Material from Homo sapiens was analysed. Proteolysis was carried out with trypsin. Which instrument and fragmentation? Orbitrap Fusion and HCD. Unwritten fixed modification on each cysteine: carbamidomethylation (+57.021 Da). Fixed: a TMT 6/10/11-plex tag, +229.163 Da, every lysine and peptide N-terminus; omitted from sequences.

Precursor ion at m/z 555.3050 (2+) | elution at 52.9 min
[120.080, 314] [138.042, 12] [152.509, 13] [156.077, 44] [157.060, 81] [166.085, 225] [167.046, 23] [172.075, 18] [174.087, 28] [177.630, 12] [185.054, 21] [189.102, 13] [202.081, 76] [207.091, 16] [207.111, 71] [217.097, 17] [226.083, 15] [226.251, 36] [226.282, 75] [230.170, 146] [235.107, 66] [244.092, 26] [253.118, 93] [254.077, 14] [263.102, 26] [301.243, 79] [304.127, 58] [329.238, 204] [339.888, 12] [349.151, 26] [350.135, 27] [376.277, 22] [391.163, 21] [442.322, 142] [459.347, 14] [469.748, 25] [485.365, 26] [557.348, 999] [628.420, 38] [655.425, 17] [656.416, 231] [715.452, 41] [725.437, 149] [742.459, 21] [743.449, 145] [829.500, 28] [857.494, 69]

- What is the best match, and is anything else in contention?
    VLDVSNSF, 99%

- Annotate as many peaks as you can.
  166.085 y1, 253.118 y2, 329.238 b1, 442.322 b2, 557.348 b3, 656.416 b4, 743.449 b5, 857.494 b6, 235.107 y2-H2O, 349.151 y3-H2O, 350.135 y3-NH3, 725.437 b5-H2O, 301.243 a1, 628.420 a4, 715.452 a5, 829.500 a6, 174.087 int. SN-CO, 202.081 int. SN, 120.080 imm. F, 230.170 intact tag

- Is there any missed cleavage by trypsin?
  No missed cleavages.

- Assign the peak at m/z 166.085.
  The signal at m/z 166.085 corresponds to y1, namely the last residue (F), charge 1+.

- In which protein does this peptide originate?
  26S proteasome non-ATPase regulatory subunit 7 (PSMD7, P51665), residues 47 to 54.